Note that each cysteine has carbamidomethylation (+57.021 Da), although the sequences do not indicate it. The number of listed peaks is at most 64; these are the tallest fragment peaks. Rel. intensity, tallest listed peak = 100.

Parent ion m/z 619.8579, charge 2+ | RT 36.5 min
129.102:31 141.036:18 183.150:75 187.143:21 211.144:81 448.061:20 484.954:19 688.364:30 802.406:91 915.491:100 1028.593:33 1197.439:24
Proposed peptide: LPIINGVDLER
Certainty: probable
Molecular formula: C55H95N15O17
Bond coverage: 4 of 10
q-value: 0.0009
Neutral mass: 1237.701 Da
Residues the ladder does not order: L1-P2, G6-R11
Matched peaks:
* 688.364 = y6
* 802.406 = y7
* 915.491 = y8
* 211.144 = b2
* 183.150 = a2

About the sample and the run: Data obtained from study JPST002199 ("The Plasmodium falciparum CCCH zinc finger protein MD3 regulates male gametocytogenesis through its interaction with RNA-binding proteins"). The sample was digested using trypsin. The method of fragmentation was HCD.